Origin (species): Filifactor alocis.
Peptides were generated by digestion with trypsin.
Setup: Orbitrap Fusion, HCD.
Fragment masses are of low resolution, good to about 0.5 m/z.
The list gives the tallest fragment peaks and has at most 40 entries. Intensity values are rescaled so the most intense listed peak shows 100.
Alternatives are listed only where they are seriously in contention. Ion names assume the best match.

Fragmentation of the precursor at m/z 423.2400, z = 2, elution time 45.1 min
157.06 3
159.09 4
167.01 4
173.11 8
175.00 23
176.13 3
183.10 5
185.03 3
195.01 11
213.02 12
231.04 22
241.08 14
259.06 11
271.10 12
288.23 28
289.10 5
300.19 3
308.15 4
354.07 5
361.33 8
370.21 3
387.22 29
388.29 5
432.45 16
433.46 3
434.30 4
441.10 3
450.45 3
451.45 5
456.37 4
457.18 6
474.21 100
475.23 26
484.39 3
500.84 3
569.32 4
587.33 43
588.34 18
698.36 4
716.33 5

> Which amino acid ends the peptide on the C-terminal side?
Arginine (R).

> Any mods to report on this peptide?
Modifications to report: none.

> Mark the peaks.
157.06 = y1-H2O, 175.00 = y1, 231.04 = a2, 241.08 = b2-H2O, 259.06 = b2, 271.10 = y2-NH3, 288.23 = y2, 354.07 = b3-H2O, 370.21 = y3-NH3, 387.22 = y3, 388.29 = y3+i, 441.10 = b4-H2O, 457.18 = y4-NH3, 474.21 = y4, 475.23 = y4+i, 569.32 = y5-H2O, 587.33 = y5, 588.34 = y5+i, 698.36 = y6-H2O, 716.33 = y6

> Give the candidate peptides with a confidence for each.
* EELSVIR [95%]

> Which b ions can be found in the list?
b2.

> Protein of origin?
Ribosome-recycling factor (frr, D6GRA3), residues 22 to 28.